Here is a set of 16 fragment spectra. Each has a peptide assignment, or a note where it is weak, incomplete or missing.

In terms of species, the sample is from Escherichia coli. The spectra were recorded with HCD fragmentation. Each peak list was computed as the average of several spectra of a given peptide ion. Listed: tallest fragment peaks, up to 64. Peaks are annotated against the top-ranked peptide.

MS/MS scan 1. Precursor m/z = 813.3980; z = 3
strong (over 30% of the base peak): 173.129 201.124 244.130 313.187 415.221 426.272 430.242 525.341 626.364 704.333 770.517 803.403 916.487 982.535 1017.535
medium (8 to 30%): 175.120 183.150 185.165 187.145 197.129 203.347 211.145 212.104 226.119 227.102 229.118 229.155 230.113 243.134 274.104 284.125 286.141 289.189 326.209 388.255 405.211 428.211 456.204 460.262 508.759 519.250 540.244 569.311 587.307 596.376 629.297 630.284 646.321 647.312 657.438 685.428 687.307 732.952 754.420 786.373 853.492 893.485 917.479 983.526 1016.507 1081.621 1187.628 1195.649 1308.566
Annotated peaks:
405.211	y_4
519.250	y_5 +N
647.312	y_6 +Q
704.333	y_7 +G
803.403	y_8 +V
916.487	y_9 +I
1017.535	y_10 +T
201.124	b_2 +SI
587.307	b_6
1308.566	b_13
629.297	y_6-H2O
630.284	y_6-NH3
687.307	y_7-NH3
786.373	y_8-NH3
173.129	a_2
274.104	internal SGE
917.479	y_9 isotope
Hits:
1) SISGEISSDNFNGLTIVGQNNSGK (0.90)

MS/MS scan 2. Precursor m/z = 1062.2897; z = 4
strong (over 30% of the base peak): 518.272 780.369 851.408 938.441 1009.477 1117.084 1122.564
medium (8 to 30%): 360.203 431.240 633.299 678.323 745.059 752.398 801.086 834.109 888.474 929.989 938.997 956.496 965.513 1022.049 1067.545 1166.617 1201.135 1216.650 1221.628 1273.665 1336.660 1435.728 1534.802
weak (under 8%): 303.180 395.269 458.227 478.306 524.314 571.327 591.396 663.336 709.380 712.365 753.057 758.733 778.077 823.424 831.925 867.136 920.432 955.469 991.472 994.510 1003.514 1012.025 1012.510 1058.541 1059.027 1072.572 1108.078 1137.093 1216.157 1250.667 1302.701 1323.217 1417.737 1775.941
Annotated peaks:
303.180	y_2 +QR
360.203	y_3 +G
431.240	y_4 +A
518.272	y_5 +S
633.299	y_6 +D
780.369	y_7 +F
851.408	y_8 +A
938.441	y_9 +S
1009.477	y_10 +A
1122.564	y_11 +L
1221.628	y_12 +V
1336.660	y_13 +D
1435.728	y_14 +V
1534.802	y_15 +V
920.432	y_9-H2O
991.472	y_10-H2O
395.269	internal PLIA
458.227	internal TEQV
524.314	internal PLIAE
Hits:
1) RPIPLIAETGGMN[Deamidated]AM[Oxidation]IVDSSALTEQVVVDVLASAFDSAGQR (0.45)
2) RPIPLIAETGGM[Oxidation]N[Deamidated]AMIVDSSALTEQVVVDVLASAFDSAGQR (0.45)
The doubt is over which residue is modified.

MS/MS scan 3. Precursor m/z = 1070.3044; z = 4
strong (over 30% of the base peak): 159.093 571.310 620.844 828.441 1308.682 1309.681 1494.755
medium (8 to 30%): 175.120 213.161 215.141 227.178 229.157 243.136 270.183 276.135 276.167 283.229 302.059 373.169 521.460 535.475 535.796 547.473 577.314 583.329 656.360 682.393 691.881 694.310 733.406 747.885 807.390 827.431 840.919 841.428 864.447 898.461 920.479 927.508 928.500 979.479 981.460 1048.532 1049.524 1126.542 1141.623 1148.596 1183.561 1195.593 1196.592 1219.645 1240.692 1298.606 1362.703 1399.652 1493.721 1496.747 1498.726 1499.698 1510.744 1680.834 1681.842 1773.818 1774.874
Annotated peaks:
243.136	b_2 +[Acetyl]-SI
828.441	b_7
535.796	b_9++ +IE
1141.623	b_10 +A
571.310	b_10++
1240.692	b_11 +V
620.844	b_11++
656.360	b_12++ +A
691.881	b_13++ +A
1510.744	y_31-H2O++
1496.747	b_14-NH3
1681.842	b_16-H2O
841.428	b_16-H2O++
1680.834	b_31-H2O++
215.141	a_2
270.183	internal VAV
Hits:
1) [Acetyl]-SITKDQIIEAVAAMSVMDVVELISAMEEKFGVSAAAAVAVAA (0.60)

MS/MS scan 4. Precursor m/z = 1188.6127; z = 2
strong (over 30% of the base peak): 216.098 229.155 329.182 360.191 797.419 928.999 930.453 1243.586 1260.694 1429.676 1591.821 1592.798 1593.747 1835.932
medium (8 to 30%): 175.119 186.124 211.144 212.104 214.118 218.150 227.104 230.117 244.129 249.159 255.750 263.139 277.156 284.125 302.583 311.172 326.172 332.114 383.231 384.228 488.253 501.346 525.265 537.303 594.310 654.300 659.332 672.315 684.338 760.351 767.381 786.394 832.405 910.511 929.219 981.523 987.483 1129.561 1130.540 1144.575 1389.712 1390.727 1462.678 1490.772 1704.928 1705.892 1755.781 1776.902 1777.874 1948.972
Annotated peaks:
218.150	y_2 +KA
501.346	y_5 +AVL
1260.694	y_12
1389.712	y_13 +E
1490.772	y_14 +T
1591.821	y_15 +T
1704.928	y_16 +I
1948.972	y_18 +DE
216.098	b_2 +SQ
329.182	b_3 +L
672.315	b_6 +VDE
987.483	b_9 +ITT
311.172	b_3-H2O
525.265	b_5-H2O
654.300	b_6-H2O
767.381	b_7-H2O
1390.727	y_13 isotope
1592.798	y_15 isotope
Hits:
1) SQLVDEITTEPDYEAALAVLKA (0.90)

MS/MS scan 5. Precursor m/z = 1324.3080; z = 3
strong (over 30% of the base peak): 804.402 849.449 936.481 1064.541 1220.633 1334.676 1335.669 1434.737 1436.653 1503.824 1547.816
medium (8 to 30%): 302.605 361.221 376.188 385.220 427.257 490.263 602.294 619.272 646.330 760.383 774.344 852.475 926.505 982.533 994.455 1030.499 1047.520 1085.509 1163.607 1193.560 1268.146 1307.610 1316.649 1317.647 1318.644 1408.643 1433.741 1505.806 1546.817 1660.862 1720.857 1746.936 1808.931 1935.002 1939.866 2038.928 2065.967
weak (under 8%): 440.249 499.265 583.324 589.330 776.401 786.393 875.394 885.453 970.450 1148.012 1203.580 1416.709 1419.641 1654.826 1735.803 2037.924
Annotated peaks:
361.221	y_3 +VSR
490.263	y_4 +E
589.330	y_5 +V
849.449	y_7 +PY
936.481	y_8 +S
1064.541	y_9 +Q
1163.607	y_10 +V
1220.633	y_11 +G
1335.669	y_12 +N[Deamidated]
1434.737	y_13 +V
1547.816	y_14 +L
1268.146	y_25++
385.220	b_3 +RLD
499.265	b_4 +N
646.330	b_5 +F
804.402	b_7 +GT
1030.499	b_9 +PE
1193.560	b_10 +Y
1307.610	b_11 +N
1436.653	b_12 +E
2037.924	b_19
1318.644	b_25++
1047.520	y_9-NH3
1317.647	y_12-H2O
1416.709	y_13-H2O
786.393	b_7-H2O
776.401	a_7
1408.643	a_12
2038.928	b_19 isotope
Hits:
1) RLDNFGTPEYNEPGSGGFVGDTLLVN[Deamidated]GVQSPYVEVSR (0.99)

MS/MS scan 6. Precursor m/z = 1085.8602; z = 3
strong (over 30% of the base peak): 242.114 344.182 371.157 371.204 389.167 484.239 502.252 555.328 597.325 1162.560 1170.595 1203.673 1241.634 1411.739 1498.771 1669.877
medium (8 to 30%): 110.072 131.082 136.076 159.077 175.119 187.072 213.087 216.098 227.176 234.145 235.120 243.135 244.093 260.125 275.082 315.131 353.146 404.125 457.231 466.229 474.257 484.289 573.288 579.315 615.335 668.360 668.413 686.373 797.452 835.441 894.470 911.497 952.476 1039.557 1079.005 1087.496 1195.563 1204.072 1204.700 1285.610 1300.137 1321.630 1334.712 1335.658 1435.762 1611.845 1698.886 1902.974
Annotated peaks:
234.145	y_2 +SK
371.204	y_3 +H
484.289	y_4 +L
555.328	y_5 +A
668.413	y_6 +L
797.452	y_7 +E
911.497	y_8 +N
1039.557	y_9 +Q
1170.595	y_10 +M
1241.634	y_11 +A
1411.739	y_13 +GL
1498.771	y_14 +S
1611.845	y_15 +L
1698.886	y_16 +S
1902.974	y_18 +GF
1204.072	y_22++
1285.610	y_23++ +Y
159.077	b_2 +SA
260.125	b_3 +T
389.167	b_4 +E
502.252	b_5 +L
615.335	b_6 +L
686.373	b_7 +A
894.470	y_8-NH3
1195.563	y_22-NH3++
242.114	b_3-H2O
371.157	b_4-H2O
484.239	b_5-H2O
597.325	b_6-H2O
668.360	b_7-H2O
131.082	a_2
474.257	a_5
216.098	internal NE-CO
227.176	internal LL
243.135	internal EL
244.093	internal NE
275.082	internal C[Carbamidomethyl]N
344.182	internal TEL
404.125	internal C[Carbamidomethyl]NE
110.072	imm(H)
136.076	imm(Y)
Hits:
1) SATELLAYC[Carbamidomethyl]NETGFSLSGLAMQNELALHSK (0.99)

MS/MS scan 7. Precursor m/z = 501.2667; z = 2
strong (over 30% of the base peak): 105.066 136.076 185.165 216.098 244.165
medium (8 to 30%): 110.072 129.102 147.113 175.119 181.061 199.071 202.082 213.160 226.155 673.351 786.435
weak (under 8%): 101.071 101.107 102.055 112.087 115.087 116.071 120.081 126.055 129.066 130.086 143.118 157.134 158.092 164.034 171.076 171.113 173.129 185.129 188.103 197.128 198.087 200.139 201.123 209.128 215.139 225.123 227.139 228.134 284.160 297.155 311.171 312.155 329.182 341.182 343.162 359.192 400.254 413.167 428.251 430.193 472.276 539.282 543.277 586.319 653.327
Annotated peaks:
147.113	y_1 +K
244.165	y_2 +P
359.192	y_3 +D
472.276	y_4 +L
586.319	y_5 +N
673.351	y_6 +S
786.435	y_7 +L
216.098	b_2 +SQ
329.182	b_3 +L
129.102	y_1-H2O
130.086	y_1-NH3
226.155	y_2-H2O
227.139	y_2-NH3
341.182	y_3-H2O
198.087	b_2-H2O
199.071	b_2-NH3
311.171	b_3-H2O
312.155	b_3-NH3
188.103	a_2
173.129	internal LS-CO
200.139	internal NL-CO
201.123	internal LS
202.082	internal SN
228.134	internal NL
343.162	internal NLD
428.251	internal LSNL
430.193	internal SNLD
101.071	imm(Q)
101.107	imm(K)
Hits:
1) SQLSNLDPK (0.99)

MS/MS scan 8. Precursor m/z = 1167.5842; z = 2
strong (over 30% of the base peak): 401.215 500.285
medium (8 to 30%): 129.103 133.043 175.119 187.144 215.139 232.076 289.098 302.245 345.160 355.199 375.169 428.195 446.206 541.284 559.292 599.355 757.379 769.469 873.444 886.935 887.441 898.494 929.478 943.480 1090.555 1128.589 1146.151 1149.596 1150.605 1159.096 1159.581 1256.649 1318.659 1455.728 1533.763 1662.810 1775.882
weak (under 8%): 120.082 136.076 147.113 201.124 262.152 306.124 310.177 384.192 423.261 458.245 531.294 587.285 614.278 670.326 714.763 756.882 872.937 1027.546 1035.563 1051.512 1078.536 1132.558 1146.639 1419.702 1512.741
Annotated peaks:
500.285	b_4
1090.555	b_9
1318.659	b_11 +LD
1455.728	b_12 +H
1512.741	b_13 +G
756.882	b_13++
886.935	b_15++ +PY
943.480	b_16++ +I
1051.512	b_18++ +SE
215.139	y_2-H2O
120.082	imm(F)
136.076	imm(Y)
757.379	b_13++ isotope
887.441	b_15++ isotope
Hits:
1) RIETLFTNDLDHGPYISETL (0.90)

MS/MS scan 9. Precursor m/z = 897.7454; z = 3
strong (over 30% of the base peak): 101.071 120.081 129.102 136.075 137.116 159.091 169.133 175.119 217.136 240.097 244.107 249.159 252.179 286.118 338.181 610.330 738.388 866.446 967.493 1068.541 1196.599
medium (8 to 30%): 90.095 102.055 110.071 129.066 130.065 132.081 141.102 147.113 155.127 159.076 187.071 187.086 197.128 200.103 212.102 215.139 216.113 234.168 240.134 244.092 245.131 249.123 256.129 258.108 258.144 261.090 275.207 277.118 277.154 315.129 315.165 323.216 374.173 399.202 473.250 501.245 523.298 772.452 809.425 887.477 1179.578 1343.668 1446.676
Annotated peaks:
175.119	y_1 +R
338.181	y_2 +Y
809.425	y_7
1446.676	y_12
258.144	b_3 +SGI
315.165	b_4 +G
501.245	b_5 +W
240.134	b_3-H2O
473.250	a_5
244.092	internal GGE
315.129	internal GEQ
101.071	imm(Q)
102.055	imm(E)
120.081	imm(F)
136.075	imm(Y)
159.091	imm(W)
Hits:
1) SGIGWTGSGGEQQC[Carbamidomethyl]FQTTGAQSKYR (0.90)

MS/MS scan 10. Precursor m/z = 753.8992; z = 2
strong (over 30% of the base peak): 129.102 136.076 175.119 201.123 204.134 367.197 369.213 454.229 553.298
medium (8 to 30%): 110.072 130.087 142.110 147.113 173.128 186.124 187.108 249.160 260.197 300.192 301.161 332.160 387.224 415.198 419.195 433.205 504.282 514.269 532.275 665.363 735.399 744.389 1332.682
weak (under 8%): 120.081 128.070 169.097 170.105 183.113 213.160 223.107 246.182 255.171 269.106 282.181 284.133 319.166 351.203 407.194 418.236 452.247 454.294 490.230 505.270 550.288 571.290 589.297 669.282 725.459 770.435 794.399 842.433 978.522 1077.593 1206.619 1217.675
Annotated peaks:
175.119	y_1 +R
665.363	y_5
794.399	y_6 +E
978.522	y_8 +AL
1077.593	y_9 +V
1206.619	y_10 +E
301.161	b_3 +SGR
842.433	b_8
1332.682	b_12
284.133	b_3-NH3
136.076	imm(Y)
Hits:
1) SGREVALELYVDR (0.99)

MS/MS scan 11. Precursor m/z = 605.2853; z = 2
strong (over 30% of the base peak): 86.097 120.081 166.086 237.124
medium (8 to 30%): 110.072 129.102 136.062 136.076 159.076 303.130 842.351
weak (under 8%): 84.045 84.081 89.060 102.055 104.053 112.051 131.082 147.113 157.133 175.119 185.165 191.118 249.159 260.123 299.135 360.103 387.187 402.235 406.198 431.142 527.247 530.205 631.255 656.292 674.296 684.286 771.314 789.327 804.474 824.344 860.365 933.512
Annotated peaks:
166.086	y_1 +F
237.124	y_2 +A
159.076	b_2 +SA
260.123	b_3 +T
674.296	b_7
789.327	b_8 +D
860.365	b_9 +A
299.135	b_4-H2O
527.247	b_6-H2O
656.292	b_7-H2O
771.314	b_8-H2O
842.351	b_9-H2O
131.082	a_2
360.103	internal DED
387.187	internal TGLD
431.142	internal DEDA
84.045	imm(E-H2O)
86.097	imm(L/I)
102.055	imm(E)
120.081	imm(F)
Hits:
1) SATGLDEDALAF (0.99)

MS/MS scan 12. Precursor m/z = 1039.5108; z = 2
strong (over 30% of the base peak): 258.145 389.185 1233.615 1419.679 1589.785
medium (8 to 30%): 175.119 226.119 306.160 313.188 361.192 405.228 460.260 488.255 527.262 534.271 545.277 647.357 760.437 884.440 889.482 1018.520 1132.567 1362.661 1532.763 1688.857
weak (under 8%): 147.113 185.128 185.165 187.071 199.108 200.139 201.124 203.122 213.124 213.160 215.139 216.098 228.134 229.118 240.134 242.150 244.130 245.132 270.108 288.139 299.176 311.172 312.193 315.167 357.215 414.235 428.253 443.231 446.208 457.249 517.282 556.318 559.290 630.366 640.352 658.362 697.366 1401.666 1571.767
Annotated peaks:
175.119	y_1 +R
306.160	y_2 +M
405.228	y_3 +V
534.271	y_4 +E
647.357	y_5 +I
760.437	y_6 +I
889.482	y_7 +E
1018.520	y_8 +E
258.145	b_3 +SGL
389.185	b_4 +M
488.255	b_5 +V
545.277	b_6 +G
658.362	b_7 +L
240.134	b_3-H2O
527.262	b_6-H2O
640.352	b_7-H2O
697.366	b_8-H2O
361.192	a_4
460.260	a_5
517.282	a_6
630.366	a_7
228.134	internal GLG
288.139	internal MVG
Hits:
1) SGLMVGLGETN[Deamidated]EEIIEVMR (0.99)

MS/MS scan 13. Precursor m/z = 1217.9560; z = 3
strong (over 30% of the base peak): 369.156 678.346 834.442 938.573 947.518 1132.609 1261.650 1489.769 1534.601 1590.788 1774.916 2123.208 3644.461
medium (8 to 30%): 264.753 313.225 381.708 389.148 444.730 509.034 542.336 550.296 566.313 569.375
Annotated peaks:
550.296	y_4
678.346	y_5 +Q
834.442	y_7 +GV
947.518	y_8 +L
1132.609	y_10 +GQ
1261.650	y_11 +E
1489.769	y_13 +DL
1590.788	y_14 +T
1774.916	y_16 +AL
Hits:
1) SGSTTQASVMLALSQSAVSAALTDLEGQLGVQLFDR (0.90)

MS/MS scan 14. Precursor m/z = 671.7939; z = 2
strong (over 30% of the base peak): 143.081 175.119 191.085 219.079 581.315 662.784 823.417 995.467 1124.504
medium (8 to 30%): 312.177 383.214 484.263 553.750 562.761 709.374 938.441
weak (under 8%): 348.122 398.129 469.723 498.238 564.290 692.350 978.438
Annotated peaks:
175.119	y_1 +R
312.177	y_2 +H
383.214	y_3 +A
484.263	y_4 +T
581.315	y_5 +P
709.374	y_6 +Q
823.417	y_7 +N
938.441	y_8 +N[Deamidated]
469.723	y_8++
995.467	y_9 +G
498.238	y_9++
1124.504	y_10 +E
562.761	y_10++
219.079	b_2 +SM
348.122	b_3 +E
564.290	y_5-NH3
692.350	y_6-NH3
978.438	y_9-NH3
553.750	y_10-H2O++
191.085	a_2
662.784	parent-H2O++
Hits:
1) SMEGN[Deamidated]NQPTAHR (0.90)
2) SMEGNN[Deamidated]QPTAHR (0.10)
The doubt is over which residue is modified.

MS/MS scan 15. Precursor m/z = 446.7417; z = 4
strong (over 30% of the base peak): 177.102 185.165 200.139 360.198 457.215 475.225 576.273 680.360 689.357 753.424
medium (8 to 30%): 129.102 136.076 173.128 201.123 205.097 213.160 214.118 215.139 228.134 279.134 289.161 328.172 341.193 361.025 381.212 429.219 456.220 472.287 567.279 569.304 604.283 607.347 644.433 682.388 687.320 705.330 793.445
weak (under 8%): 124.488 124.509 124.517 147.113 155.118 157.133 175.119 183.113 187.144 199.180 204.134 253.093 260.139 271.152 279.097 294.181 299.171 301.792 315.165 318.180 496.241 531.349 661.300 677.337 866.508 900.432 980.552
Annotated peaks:
147.113	y_1 +K
204.134	y_2 +G
341.193	y_3 +H
456.220	y_4 +D
569.304	y_5 +I
682.388	y_6 +L
228.134	y_6+++
753.424	y_7 +A
866.508	y_8 +I
980.552	y_9 +N
271.152	b_2 +RN
328.172	b_3 +G
457.215	b_4 +E
604.283	b_5 +F
705.330	b_6 +T
129.102	y_1-H2O
687.320	b_6-H2O
900.432	b_8-H2O
429.219	a_4
677.337	a_6
299.171	internal NIA
315.165	internal TVN
Hits:
1) RNGEFTVNIALIDHGK (0.99)

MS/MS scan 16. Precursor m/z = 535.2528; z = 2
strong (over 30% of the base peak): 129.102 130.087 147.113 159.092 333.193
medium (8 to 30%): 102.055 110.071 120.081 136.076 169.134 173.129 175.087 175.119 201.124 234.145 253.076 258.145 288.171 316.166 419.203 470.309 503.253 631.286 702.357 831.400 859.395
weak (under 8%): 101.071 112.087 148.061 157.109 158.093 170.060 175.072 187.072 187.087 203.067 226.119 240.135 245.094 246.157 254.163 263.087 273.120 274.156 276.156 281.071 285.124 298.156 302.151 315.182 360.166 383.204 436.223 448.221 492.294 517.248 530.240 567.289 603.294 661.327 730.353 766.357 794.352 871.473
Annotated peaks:
147.113	y_1 +K
276.156	y_2 +E
254.163	b_2 +RP
383.204	b_3 +E
530.240	b_4 +M[Oxidation]
631.286	b_5 +T
794.352	b_6 +Y
129.102	y_1-H2O
130.087	y_1-NH3
258.145	y_2-H2O
567.289	b_5-CH4SO
730.353	b_6-CH4SO
859.395	b_7-CH4SO
603.294	a_5
766.357	a_6
503.253	parent-CH4SO++
102.055	imm(E)
112.087	imm(R-NH3)
136.076	imm(Y)
Hits:
1) RPEM[Oxidation]TYEK (0.99)